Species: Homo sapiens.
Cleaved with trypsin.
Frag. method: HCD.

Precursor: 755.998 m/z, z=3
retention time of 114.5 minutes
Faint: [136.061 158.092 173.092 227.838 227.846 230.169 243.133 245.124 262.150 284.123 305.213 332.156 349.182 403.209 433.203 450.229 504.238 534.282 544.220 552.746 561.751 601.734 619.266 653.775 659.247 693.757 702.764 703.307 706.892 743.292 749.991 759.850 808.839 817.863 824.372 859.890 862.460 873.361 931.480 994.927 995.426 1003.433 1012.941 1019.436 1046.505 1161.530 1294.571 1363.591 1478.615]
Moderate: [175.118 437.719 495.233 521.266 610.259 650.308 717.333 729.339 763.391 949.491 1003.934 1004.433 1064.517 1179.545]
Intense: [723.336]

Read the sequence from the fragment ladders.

For the precursor at m/z 755.998 in charge state 3+, the neutral mass is 2264.972 Da.

y series, read from the C-terminus, starting from water plus a proton (19.018):
y1 175.118: +156.100 = R
y2 262.150: +87.032 = S
y3 349.182: +87.032 = S
y4 450.229: +101.047 = T
y5 521.266: +71.037 = A
y6 650.308: +129.042 = E
y7 763.391: +113.083 = L/I
y8 862.460: +99.069 = V
y9 949.491: +87.031 = S
y10 1064.517: +115.026 = D
y11 1179.545: +115.028 = D
y12 1294.571: +115.026 = D
From: last y ion; to: whole peptide (MH+); difference: 971.41 = unidentified residues

Result: [971.41]DDDSVLEATSSR, incomplete where a mass is shown. L = Leu or Ile.

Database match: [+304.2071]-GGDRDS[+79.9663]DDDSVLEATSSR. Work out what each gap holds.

[+304.2071]-GGDRDS[+79.9663] accounts for the 971.41 gap (calc. 971.403).
Whole peptide: calculated 2264.972 Da, measured 2264.972.

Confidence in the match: almost certain
Assignments:
* 723.336 = precursor-H3PO4^3
* 949.491 = y9
* 521.266 = y5
* 1064.517 = y10
* 763.391 = y7
* 175.118 = y1
* 1179.545 = y11
* 610.259 = b9-H3PO4^2
* 650.308 = y6
* 437.719 = b6-H3PO4^2
* 495.233 = b7-H3PO4^2
* 552.746 = b8-H3PO4^2
* 403.209 = b5^2
* 659.247 = b9^2
* 601.734 = b8^2
* 534.282 = b3
* 749.991 = precursor-H2O^3
* 158.092 = y1-NH3
* 743.292 = b11-H2O^2
* 817.863 = y15-H3PO4^2
* 862.460 = y8
* 1294.571 = y12
* 824.372 = b13-H3PO4^2
* 1363.591 = y13-H3PO4
* 653.775 = b10-H3PO4^2
* 450.229 = y4
* 245.124 = y2-NH3
* 544.220 = b7^2
* 243.133 = int(LE)
* 504.238 = y5-NH3
* 332.156 = y3-NH3
* 349.182 = y3
* 703.307 = b11-H3PO4^2
* 759.850 = b12-H3PO4^2
* 931.480 = y9-H2O
* 873.361 = b13^2
* 173.092 = int(AT)
* 262.150 = y2
* 693.757 = b10-H2O^2
* 1478.615 = y14-H3PO4
* 859.890 = b14-H3PO4^2
* 1046.505 = y10-H2O
* 433.203 = y4-NH3
* 702.764 = b10^2
* 1161.530 = y11-H2O
* 808.839 = b12^2
* 305.213 = cleaved tag